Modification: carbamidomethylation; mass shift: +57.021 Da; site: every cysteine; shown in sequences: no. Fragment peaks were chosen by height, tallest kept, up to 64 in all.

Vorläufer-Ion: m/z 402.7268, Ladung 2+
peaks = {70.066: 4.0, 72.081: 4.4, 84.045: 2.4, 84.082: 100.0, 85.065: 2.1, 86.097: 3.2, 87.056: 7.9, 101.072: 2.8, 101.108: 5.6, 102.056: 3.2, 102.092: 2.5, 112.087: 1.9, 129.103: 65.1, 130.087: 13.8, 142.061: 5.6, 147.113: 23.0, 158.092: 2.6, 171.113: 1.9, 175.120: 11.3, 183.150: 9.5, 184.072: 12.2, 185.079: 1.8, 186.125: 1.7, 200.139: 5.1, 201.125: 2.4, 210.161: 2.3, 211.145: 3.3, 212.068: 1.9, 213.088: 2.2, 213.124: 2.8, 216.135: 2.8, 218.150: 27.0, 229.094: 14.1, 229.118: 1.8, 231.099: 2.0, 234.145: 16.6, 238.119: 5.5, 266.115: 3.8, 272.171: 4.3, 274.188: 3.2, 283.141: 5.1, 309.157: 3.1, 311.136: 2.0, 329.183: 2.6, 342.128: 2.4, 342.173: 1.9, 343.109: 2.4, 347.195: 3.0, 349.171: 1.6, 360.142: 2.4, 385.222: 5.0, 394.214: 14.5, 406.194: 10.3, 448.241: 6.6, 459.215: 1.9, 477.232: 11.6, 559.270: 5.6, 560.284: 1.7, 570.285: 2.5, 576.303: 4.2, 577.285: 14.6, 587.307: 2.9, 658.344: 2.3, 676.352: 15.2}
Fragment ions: 147.11 y(1) +K; 218.15 y(2) +A; 347.20 y(3) +E; 448.24 y(4) +T; 577.29 y(5) +E; 676.35 y(6) +V; 587.31 b(5); 658.34 b(6) +A; 129.10 y(1)-H2O; 130.09 y(1)-NH3; 200.14 y(2)-H2O; 201.13 y(2)-NH3; 329.18 y(3)-H2O; 559.27 y(5)-H2O; 210.16 b(2)-H2O; 211.15 b(2)-NH3; 570.29 b(5)-NH3; 101.11 a(1); 394.21 p-NH3++; 360.14 int ETE; 72.08 immonium V; 84.05 immonium E-H2O; 84.08 immonium K-NH3; 102.06 immonium E
Putative IDs:
  KVETEAK (0.99)
Mods: none
Chemical formula: C34H61N9O13
Theoretical neutral mass: 803.4389 Da
Precursor mass error: +0.2 ppm
Explained intensity: 64%
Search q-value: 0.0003
Source protein: Structural maintenance of chromosomes protein 1A (SMC1A, Q14683)
Protein positions: 414-420
Measured neutral mass: 803.439 Da

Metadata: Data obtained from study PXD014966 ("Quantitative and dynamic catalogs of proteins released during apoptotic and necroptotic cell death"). The sample was taken from Homo sapiens. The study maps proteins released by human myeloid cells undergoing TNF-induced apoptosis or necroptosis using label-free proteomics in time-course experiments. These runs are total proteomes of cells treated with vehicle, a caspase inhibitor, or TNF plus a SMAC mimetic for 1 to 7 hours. Conditions of this sample: time: 3 h; method: label-free. The proteins underwent trypsin digestion. Acquired with HCD fragmentation.